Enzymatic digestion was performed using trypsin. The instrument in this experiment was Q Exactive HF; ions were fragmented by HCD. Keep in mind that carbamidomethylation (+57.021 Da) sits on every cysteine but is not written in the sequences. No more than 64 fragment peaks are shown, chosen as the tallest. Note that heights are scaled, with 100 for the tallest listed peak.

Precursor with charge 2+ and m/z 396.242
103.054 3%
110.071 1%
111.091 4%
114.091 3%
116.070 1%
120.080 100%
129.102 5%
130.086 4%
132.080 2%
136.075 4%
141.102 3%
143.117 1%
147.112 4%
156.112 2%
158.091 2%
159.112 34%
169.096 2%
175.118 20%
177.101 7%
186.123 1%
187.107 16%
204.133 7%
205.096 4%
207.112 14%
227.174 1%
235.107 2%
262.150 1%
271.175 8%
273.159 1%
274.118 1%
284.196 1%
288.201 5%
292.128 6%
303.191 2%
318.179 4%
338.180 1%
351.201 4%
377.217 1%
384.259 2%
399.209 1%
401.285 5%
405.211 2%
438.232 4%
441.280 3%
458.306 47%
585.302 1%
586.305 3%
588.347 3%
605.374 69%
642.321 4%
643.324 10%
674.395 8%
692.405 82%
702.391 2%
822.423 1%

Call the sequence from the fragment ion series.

The 2+ precursor at m/z 396.242 corresponds to a neutral mass of 790.469 Da.

y ions, from the C-terminus, starting at water plus a proton (19.018):
y1 175.118: +156.100 = R
y2 288.201: +113.083 = L/I
y3 401.285: +113.084 = L/I
y4 458.306: +57.021 = G
y5 605.374: +147.068 = F
y6 692.405: +87.031 = S
The last y ion falls 99.07 short of MH+, which corresponds to V

The spectrum is assigned to VSFGLLR, calculated mass 790.470 Da. Note that the steps do not separate L from I.

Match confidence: 99%
Peak identities: 120.080 (imm. F); 158.091 (y1-17); 159.112 (a2); 169.096 (b2-18); 175.118 (y1); 187.107 (b2); 207.112 (SF-28 internal); 227.174 (LL internal); 235.107 (SF internal); 271.175 (y2-17); 274.118 (SFG-18 internal); 284.196 (GLL internal); 288.201 (y2); 292.128 (SFG internal); 303.191 (y5^2); 318.179 (FGL internal); 384.259 (y3-17); 401.285 (y3); 405.211 (SFGL internal); 441.280 (y4-17); 458.306 (y4); 588.347 (y5-17); 605.374 (y5); 674.395 (y6-18); 692.405 (y6)
Probably mixed in: FGFSFGK [z=2] - 147.112 (y1); 204.133 (y2); 205.096 (b2); 351.201 (y3); 438.232 (y4); 585.302 (y5); 642.321 (y6)